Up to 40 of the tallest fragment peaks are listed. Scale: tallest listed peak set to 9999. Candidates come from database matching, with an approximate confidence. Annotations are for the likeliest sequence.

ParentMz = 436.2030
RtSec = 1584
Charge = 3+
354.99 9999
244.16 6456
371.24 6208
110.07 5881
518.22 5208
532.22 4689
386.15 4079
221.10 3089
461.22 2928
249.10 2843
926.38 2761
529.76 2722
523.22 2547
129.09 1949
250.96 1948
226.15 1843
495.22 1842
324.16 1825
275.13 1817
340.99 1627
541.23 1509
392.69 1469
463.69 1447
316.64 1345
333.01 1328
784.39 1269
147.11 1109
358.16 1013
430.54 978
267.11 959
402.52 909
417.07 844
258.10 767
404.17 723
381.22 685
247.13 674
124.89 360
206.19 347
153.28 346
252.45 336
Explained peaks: immonium H = 110.07, y1 = 147.11, a2 = 221.10, y2-H2O = 226.15, y2 = 244.16, y4-NH3(2+) = 247.13, b2 = 249.10, int. HE = 267.11, int. HH = 275.13, y5(2+) = 324.16, a3 = 358.16, y3 = 381.22, b3 = 386.15, y6(2+) = 392.69, prec-NH3(3+) = 430.54, y7(2+) = 461.22, b7(2+) = 463.69, a4 = 495.22, b4 = 523.22, y8(2+) = 529.76, b8(2+) = 532.22, y6 = 784.39, b7 = 926.38
Call: (-17.03)-QHHHHHEHPK, probability 99%
Mods: cyclisation to pyroglutamate on the N-terminus; Formula: C57H75N23O14; Calculated monoisotopic mass: 1305.5864 Da; Backbone bonds with an ion: 7 of 9

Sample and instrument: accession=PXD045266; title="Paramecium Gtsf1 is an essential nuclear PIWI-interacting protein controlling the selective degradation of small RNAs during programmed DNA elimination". The sample was sourced from Paramecium triaurelia. Experimental condition: strain: 51; material: whole cells; time: about 1.5 h before onset of autogamy; extract: anti-FLAG immunoprecipitation. enzyme=trypsin. The mass spectrometer used for acquisition was LTQ Orbitrap Elite.